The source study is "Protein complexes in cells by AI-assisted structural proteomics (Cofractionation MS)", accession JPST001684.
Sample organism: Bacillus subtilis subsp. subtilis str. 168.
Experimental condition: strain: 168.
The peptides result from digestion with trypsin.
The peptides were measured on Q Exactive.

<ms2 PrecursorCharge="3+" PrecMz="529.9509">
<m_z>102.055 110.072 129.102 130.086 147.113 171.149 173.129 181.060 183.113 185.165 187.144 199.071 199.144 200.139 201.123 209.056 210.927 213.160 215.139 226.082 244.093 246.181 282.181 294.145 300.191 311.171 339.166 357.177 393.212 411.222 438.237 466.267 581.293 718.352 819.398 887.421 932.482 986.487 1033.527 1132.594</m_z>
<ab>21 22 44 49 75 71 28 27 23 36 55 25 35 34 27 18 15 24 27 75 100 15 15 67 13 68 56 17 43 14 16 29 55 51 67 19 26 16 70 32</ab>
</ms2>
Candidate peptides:
#1 ENIVVTLTHN[+0.9840]GYVK [very strong]
PTMs: deamidation on N10 | Elemental formula: C71H114N18O23 | Calculated mass: 1586.8304 Da | Share of listed intensity explained: 77% | Cleavages seen: 11 of 13 | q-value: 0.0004 | Neutral mass: 1586.831 Da
Interpreted peaks:
102.055	a1+
110.072	immonium H
129.102	y1-H2O+
130.086	y1-NH3+
147.113	y1+
171.149	int VV-CO
173.129	int VT-CO
183.113	int VT-H2O
185.165	int IV-CO
187.144	int TL-CO
199.144	int VV
201.123	int VT
213.160	int IV
215.139	int TL
226.082	b2-H2O+
244.093	b2+
246.181	y2+
282.181	int VVT-H2O
300.191	int VVT
339.166	b3-H2O+
357.177	b3+
438.237	b4-H2O+
466.267	y4+
581.293	y5+
718.352	y6+
819.398	y7+
932.482	y8+
1033.527	y9+
1132.594	y10+